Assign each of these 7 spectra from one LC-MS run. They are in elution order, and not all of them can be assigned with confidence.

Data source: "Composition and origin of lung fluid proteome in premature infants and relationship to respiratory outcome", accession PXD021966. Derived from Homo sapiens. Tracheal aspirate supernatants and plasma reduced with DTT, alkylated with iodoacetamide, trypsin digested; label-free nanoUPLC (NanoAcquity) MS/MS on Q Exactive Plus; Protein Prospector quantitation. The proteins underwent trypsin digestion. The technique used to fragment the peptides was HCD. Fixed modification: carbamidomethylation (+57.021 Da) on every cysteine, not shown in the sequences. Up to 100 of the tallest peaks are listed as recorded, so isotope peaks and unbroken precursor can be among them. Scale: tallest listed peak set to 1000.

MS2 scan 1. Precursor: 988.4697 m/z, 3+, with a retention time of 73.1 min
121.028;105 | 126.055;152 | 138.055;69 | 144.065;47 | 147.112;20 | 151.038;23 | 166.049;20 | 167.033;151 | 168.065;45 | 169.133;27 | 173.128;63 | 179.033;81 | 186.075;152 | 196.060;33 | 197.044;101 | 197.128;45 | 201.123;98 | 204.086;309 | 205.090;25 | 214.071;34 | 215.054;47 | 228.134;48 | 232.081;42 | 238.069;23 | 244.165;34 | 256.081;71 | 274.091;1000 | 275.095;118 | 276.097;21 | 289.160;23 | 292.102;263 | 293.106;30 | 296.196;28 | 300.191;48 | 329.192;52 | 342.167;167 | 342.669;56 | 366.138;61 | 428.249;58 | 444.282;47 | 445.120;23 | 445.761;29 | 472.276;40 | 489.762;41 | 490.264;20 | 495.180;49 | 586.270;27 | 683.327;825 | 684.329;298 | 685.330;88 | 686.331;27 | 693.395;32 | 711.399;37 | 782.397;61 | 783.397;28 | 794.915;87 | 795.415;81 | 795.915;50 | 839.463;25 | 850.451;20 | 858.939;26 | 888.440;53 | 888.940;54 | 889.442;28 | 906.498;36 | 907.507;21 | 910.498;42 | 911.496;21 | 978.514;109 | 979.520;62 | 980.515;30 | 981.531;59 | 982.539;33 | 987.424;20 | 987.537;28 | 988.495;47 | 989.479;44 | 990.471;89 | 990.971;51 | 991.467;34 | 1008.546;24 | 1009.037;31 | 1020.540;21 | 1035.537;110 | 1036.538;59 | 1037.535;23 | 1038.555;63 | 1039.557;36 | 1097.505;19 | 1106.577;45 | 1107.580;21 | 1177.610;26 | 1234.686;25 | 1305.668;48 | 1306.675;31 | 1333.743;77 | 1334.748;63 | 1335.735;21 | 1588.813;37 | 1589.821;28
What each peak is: no assignments
Best candidate: no confident match

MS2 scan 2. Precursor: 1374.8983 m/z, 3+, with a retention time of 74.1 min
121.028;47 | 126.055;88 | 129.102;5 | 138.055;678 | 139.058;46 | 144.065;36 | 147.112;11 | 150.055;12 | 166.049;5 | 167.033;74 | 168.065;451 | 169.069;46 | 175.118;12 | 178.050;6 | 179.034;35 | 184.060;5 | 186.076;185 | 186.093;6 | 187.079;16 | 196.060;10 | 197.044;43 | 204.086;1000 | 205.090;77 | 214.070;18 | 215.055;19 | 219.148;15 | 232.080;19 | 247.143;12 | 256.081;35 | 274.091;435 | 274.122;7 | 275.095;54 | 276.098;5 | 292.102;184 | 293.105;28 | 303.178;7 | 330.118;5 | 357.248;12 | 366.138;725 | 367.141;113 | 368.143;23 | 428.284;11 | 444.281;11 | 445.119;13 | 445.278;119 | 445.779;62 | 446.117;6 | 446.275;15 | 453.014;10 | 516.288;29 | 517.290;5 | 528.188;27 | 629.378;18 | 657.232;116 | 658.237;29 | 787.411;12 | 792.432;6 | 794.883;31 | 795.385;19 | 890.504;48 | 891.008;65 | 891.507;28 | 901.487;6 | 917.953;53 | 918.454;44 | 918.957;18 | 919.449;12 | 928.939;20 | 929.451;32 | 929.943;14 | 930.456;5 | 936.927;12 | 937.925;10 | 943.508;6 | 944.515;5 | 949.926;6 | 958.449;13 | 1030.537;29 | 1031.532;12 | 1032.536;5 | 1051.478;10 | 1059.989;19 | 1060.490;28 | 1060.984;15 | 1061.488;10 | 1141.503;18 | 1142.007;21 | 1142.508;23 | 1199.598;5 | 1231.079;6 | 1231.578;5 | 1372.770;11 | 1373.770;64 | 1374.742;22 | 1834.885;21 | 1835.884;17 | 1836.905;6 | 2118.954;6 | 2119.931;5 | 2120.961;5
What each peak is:
y1: 175.118
y4: 516.288
y5: 629.378
ox HexNAc fragment: 138.055
ox HexNAc fragment: 144.065
ox HexNAc-2H2O: 168.065
ox HexNAc-H2O: 186.076
ox HexNAc: 204.086
ox NeuAc-H2O: 274.091
ox NeuAc: 292.102
ox HexHexNAc: 366.138
ox Hex2HexNAc: 528.188
ox HexHexNAcNeuAc: 657.232
Y0++: 958.449
Y1++: 1059.989
internal CI: 274.122
ox HexNAc fragment isotope: 139.058
ox HexNAc-2H2O isotope: 169.069
ox HexNAc-H2O isotope: 187.079
ox HexNAc isotope: 205.090
ox NeuAc-H2O isotope: 275.095
ox NeuAc-H2O 2nd isotope: 276.098
ox NeuAc isotope: 293.105
ox HexHexNAc isotope: 367.141
ox HexHexNAc 2nd isotope: 368.143
y4 isotope: 517.290
ox HexHexNAcNeuAc isotope: 658.237
Y1++ isotope: 1060.490
Y1++ 2nd isotope: 1060.984
Y1++ 3rd isotope: 1061.488
Best candidate: QDQCIYN[Glycan:HexNAc4Hex5NeuAc2]TTYLNVQR isolated at M+2
Chance of being right: 0.90
Next best: -
PTMs: an N-glycan of composition HexNAc4Hex5NeuAc2 on N7
Bonds covered: 3 of 14
Protein's organism: Homo sapiens

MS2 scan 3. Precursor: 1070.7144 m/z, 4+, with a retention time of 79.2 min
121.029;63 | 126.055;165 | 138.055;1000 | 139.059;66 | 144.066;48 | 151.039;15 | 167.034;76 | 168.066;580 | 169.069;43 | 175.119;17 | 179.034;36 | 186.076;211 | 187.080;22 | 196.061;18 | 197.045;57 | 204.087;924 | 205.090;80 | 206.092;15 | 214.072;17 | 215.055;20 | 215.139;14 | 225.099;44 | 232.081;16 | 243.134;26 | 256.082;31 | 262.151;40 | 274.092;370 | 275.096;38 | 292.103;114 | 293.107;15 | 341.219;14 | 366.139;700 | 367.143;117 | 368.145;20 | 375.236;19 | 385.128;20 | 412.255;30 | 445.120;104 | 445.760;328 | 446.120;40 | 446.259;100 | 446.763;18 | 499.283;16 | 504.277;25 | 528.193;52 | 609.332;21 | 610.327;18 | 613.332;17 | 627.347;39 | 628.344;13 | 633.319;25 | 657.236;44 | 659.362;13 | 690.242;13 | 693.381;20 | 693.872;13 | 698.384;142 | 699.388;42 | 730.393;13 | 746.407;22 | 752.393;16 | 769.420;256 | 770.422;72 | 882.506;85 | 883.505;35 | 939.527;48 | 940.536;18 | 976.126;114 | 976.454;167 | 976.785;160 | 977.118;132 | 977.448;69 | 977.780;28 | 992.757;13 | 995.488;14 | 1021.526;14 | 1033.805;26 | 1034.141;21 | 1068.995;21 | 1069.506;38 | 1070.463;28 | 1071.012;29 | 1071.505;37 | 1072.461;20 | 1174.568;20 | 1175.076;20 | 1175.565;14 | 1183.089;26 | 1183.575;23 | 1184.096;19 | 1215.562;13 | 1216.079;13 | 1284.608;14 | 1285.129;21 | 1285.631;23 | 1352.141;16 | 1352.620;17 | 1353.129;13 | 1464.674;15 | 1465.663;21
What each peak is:
y1: 175.119
y2: 262.151
y3: 375.236
y4: 504.277
y5: 633.319
y6: 746.407
y8: 1021.526
b8: 730.393
ox HexNAc fragment: 138.055
ox HexNAc fragment: 144.066
ox HexNAc-2H2O: 168.066
ox HexNAc-H2O: 186.076
ox HexNAc: 204.087
ox NeuAc-H2O: 274.092
ox NeuAc: 292.103
ox HexHexNAc: 366.139
ox Hex2HexNAc: 528.193
ox HexHexNAcNeuAc: 657.236
Y0++: 1183.089
Y1++: 1284.608
p++++: 1070.463
internal LE-CO: 215.139
internal LE: 243.134
ox HexNAc fragment isotope: 139.059
ox HexNAc-2H2O isotope: 169.069
ox HexNAc-H2O isotope: 187.080
ox HexNAc isotope: 205.090
ox HexNAc 2nd isotope: 206.092
ox NeuAc-H2O isotope: 275.096
ox NeuAc isotope: 293.107
ox HexHexNAc isotope: 367.143
ox HexHexNAc 2nd isotope: 368.145
Best candidate: AALAAFNAQNN[Glycan:HexNAc4Hex5NeuAc1]GSNFQLEEISR isolated at M+1
Chance of being right: 0.90
Next best: -
PTMs: an N-glycan of composition HexNAc4Hex5NeuAc1 on N11
Bonds covered: 8 of 21
Protein's organism: Homo sapiens

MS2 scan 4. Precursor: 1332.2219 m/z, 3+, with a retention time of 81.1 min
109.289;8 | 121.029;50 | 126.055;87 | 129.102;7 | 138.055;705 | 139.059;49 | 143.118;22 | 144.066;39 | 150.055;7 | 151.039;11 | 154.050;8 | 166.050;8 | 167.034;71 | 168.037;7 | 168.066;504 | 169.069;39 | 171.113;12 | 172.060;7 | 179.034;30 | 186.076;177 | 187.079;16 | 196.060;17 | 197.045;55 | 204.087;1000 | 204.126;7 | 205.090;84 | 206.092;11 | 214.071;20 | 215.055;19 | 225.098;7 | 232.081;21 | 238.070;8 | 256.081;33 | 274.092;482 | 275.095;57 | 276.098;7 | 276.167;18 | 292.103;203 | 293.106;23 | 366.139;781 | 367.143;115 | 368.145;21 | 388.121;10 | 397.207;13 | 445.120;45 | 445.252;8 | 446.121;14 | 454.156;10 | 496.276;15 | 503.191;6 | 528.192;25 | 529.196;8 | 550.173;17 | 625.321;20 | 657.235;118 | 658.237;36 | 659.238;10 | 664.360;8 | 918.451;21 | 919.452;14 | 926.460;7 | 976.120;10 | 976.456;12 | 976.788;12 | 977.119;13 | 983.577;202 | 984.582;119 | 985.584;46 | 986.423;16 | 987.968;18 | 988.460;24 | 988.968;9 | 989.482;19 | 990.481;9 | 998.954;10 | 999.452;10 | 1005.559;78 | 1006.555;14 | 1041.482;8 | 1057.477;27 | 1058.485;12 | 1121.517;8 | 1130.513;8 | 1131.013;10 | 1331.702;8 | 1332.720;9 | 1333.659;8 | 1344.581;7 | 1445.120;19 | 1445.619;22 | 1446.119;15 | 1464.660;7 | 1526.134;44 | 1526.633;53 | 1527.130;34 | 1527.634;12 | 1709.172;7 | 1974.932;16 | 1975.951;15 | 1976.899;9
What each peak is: no assignments
Best candidate: unidentified

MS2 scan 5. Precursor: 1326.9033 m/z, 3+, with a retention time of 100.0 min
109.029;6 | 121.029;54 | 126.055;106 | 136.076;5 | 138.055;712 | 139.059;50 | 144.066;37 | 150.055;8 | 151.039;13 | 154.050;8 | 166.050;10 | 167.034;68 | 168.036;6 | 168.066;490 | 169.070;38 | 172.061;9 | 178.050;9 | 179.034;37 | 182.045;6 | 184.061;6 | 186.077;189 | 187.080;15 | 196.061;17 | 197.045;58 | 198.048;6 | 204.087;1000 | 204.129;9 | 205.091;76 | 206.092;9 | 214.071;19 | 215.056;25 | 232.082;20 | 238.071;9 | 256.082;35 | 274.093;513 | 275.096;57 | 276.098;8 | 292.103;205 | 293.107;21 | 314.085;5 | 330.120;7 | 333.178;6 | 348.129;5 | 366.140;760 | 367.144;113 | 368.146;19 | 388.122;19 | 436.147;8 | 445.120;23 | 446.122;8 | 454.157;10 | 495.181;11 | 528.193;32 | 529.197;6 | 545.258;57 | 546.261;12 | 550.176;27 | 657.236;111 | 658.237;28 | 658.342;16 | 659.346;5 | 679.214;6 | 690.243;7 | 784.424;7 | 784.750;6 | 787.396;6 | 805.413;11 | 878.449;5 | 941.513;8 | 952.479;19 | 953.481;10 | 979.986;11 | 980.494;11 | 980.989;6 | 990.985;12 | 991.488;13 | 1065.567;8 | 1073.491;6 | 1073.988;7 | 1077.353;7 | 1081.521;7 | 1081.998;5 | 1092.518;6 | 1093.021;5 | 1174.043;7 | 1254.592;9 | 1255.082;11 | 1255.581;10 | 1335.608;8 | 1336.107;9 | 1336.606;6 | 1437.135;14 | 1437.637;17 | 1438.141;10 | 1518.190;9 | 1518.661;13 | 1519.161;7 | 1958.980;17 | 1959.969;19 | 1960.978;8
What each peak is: no assignments
Best candidate: unknown

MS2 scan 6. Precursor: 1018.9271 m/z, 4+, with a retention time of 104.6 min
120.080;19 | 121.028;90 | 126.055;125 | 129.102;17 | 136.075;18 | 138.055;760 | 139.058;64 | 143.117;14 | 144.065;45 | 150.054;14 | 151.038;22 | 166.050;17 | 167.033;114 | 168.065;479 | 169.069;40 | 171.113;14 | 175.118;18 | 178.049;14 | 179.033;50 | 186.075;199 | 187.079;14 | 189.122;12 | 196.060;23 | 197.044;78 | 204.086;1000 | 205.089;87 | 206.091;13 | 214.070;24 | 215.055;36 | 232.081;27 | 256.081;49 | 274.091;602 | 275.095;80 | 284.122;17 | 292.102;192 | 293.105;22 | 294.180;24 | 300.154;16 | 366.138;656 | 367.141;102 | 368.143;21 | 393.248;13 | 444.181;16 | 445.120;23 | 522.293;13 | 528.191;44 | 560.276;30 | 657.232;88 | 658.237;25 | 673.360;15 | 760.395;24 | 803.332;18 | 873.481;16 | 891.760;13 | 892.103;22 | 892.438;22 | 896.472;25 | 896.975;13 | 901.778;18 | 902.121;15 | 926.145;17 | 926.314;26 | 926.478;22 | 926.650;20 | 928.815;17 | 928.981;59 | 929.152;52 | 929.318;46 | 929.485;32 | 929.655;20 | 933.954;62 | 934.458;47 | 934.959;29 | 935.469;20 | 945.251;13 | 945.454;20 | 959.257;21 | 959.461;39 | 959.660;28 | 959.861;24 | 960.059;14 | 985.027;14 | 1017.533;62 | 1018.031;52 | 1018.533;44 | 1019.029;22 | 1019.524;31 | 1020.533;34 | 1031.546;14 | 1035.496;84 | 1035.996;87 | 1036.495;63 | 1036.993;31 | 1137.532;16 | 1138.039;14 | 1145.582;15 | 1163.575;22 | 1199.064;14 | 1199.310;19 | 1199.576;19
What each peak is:
y2: 294.180
y3: 393.248
y4: 522.293
b2: 171.113
y1-H2O: 129.102
a2: 143.117
ox HexNAc fragment: 138.055
ox HexNAc fragment: 144.065
ox HexNAc-2H2O: 168.065
ox HexNAc-H2O: 186.075
ox HexNAc: 204.086
ox NeuAc-H2O: 274.091
ox NeuAc: 292.102
ox HexHexNAc: 366.138
ox Hex2HexNAc: 528.191
ox HexHexNAcNeuAc: 657.232
Y0++: 933.954
Y1++: 1035.496
imm. F: 120.080
ox HexNAc fragment isotope: 139.058
ox HexNAc-2H2O isotope: 169.069
ox HexNAc-H2O isotope: 187.079
ox HexNAc isotope: 205.089
ox HexNAc 2nd isotope: 206.091
ox NeuAc-H2O isotope: 275.095
ox NeuAc isotope: 293.105
ox HexHexNAc isotope: 367.141
ox HexHexNAc 2nd isotope: 368.143
ox HexHexNAcNeuAc isotope: 658.237
Y0++ isotope: 934.458
Y0++ 2nd isotope: 934.959
Y0++ 3rd isotope: 935.469
Y1++ isotope: 1035.996
Y1++ 2nd isotope: 1036.495
Y1++ 3rd isotope: 1036.993
Best candidate: LGACN[Glycan:HexNAc4Hex5NeuAc2]DTLQQLMEVFK isolated at M+1
Chance of being right: 0.90
Next best: -
PTMs: an N-glycan of composition HexNAc4Hex5NeuAc2 on N5
Bonds covered: 4 of 15
Protein's organism: Homo sapiens

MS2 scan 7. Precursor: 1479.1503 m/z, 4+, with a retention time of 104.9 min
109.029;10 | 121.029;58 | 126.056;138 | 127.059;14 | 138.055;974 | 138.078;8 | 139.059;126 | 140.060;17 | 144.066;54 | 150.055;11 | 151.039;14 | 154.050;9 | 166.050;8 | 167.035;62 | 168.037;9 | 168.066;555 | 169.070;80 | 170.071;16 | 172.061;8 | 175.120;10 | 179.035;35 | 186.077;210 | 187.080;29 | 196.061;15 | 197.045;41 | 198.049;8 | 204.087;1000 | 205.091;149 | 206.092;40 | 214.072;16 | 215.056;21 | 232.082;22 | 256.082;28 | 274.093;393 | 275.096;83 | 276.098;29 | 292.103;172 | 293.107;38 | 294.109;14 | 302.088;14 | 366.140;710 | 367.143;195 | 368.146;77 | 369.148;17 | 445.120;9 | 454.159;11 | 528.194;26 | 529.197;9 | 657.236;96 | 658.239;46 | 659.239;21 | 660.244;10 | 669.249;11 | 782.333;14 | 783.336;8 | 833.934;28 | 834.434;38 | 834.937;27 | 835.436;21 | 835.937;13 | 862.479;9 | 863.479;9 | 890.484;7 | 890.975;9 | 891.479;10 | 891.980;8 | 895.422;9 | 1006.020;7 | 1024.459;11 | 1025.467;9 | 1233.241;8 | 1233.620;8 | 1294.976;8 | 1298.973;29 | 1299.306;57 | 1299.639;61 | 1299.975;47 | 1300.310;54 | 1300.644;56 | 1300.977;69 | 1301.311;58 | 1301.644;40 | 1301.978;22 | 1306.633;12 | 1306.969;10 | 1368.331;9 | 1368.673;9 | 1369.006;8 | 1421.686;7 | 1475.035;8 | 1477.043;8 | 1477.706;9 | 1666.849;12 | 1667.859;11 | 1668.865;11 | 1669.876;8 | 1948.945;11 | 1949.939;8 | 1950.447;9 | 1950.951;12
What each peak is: no assignments
Best candidate: no peptide assigned